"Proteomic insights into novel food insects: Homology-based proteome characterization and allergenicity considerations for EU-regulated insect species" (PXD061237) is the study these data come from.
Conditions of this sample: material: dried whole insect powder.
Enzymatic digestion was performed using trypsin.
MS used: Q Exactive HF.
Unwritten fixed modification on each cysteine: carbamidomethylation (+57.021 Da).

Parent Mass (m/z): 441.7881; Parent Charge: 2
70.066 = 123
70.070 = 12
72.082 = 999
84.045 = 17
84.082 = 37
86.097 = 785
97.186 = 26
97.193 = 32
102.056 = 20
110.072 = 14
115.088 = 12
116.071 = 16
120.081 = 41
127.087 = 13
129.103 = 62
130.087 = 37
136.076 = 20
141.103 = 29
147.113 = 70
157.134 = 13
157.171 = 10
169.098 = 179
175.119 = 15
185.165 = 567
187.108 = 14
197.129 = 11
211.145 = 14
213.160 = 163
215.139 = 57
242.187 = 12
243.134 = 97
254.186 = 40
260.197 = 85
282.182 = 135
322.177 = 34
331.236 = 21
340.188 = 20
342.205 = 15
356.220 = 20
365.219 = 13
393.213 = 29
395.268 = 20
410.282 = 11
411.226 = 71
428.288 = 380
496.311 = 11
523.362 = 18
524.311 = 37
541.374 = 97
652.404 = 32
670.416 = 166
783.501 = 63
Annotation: y1 at 147.113; y2 at 260.197; y3 at 331.236; y4 at 428.288; y5 at 541.374; y6 at 670.416; y7 at 783.501; b2 at 213.160; b3 at 342.205; y1-H2O at 129.103; y1-NH3 at 130.087; y2-H2O at 242.187; y6-H2O at 652.404; a2 at 185.165; internal PA-CO at 141.103; internal PA at 169.098; internal LP at 211.145; internal LE-CO at 215.139; internal LE at 243.134; internal LPA at 282.182; internal ELP-H2O at 322.177; internal ELP at 340.188; internal LEL at 356.220; internal LPAI at 395.268; internal ELPA at 411.226; P immonium at 70.066; V immonium at 72.082; E-H2O immonium at 84.045; K-NH3 immonium at 84.082; L/I immonium at 86.097; E immonium at 102.056
Possible peptides:
  VLELPAIK: 80%
  VLEIPAIK: 15%
These differ only by I and L, which have the same mass.
Measured neutral mass: 881.562 Da